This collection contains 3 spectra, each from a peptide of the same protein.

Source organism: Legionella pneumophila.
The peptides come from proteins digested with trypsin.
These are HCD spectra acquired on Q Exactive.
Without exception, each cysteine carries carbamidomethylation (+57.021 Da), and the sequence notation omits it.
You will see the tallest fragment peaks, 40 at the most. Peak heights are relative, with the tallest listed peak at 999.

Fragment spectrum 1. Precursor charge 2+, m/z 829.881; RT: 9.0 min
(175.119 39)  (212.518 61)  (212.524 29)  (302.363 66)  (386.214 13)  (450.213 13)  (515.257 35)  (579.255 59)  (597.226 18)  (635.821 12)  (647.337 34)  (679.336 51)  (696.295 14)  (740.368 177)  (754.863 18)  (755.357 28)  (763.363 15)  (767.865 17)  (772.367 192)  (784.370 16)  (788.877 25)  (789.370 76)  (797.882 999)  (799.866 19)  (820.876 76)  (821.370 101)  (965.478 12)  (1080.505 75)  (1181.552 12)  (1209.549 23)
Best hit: DGESHAVIRDEM[+15.9949]QR
How sure: confident
Labelled peaks:
175.119: y1
450.213: y3
579.255: y4
635.821: y10²⁺
679.336: y11²⁺
772.367: y13²⁺
597.226: b6
696.295: b7
965.478: b9
1080.505: b10
1209.549: b11
386.214: y3-CH4SO
515.257: y4-CH4SO
647.337: y11-CH4SO²⁺
740.368: y13-CH4SO²⁺
763.363: y13-H2O²⁺
1181.552: a11
797.882: precursor-CH4SO²⁺
820.876: precursor-H2O²⁺
821.370: precursor-NH3²⁺

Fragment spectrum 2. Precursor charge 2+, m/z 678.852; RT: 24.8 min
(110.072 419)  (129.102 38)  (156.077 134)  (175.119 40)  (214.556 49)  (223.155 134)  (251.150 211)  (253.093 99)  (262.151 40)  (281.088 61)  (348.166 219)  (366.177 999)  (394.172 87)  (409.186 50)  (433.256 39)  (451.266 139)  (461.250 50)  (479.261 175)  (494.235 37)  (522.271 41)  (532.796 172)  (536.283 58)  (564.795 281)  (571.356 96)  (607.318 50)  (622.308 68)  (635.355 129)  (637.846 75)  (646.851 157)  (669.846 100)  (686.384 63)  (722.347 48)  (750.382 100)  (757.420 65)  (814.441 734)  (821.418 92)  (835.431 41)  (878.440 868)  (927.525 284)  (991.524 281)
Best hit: LDHLGADLIM[+15.9949]SR
How sure: confident
Labelled peaks:
175.119: y1
262.151: y2
409.186: y3
522.271: y4
635.355: y5
750.382: y6
821.418: y7
878.440: y8
991.524: y9
564.795: y10²⁺
622.308: y11²⁺
366.177: b3
479.261: b4
536.283: b5
607.318: b6
722.347: b7
835.431: b8
571.356: y5-CH4SO
686.384: y6-CH4SO
757.420: y7-CH4SO
814.441: y8-CH4SO
927.525: y9-CH4SO
532.796: y10-CH4SO²⁺
348.166: b3-H2O
461.250: b4-H2O
451.266: a4
646.851: precursor-CH4SO²⁺
669.846: precursor-H2O²⁺
223.155: internal HL-CO
251.150: internal HL
253.093: internal DH
110.072: imm H

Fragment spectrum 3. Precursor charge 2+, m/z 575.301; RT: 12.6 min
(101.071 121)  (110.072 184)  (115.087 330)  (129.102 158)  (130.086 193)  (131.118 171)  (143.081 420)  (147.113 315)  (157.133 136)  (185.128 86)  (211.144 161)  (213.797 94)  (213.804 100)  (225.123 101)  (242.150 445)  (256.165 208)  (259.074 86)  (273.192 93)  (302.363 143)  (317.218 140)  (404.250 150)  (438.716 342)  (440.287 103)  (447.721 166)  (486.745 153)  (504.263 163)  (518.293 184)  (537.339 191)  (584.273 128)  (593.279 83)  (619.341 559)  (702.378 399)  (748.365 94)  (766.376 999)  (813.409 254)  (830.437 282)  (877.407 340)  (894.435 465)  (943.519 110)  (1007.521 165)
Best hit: AALQM[+15.9949]TNSGLK
How sure: confident
Labelled peaks:
147.113: y1
317.218: y3
404.250: y4
518.293: y5
619.341: y6
766.376: y7
894.435: y8
447.721: y8²⁺
1007.521: y9
504.263: y9²⁺
143.081: b2
256.165: b3
129.102: y1-H2O
130.086: y1-NH3
702.378: y7-CH4SO
748.365: y7-H2O
830.437: y8-CH4SO
877.407: y8-NH3
438.716: y8-H2O²⁺
943.519: y9-CH4SO
115.087: a2
157.133: internal AL-CO
185.128: internal AL
242.150: internal LQ
101.071: imm Q

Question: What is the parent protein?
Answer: Succinate dehydrogenase flavoprotein subunit (sdhA, A0AAN5KTJ4).

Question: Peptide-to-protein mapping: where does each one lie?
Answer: AALQMTNSGLK (22-32), LDHLGADLIMSR (315-326), DGESHAVIRDEMQR (453-466).

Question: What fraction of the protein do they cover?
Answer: covered=37; length=589 residues; coverage=6%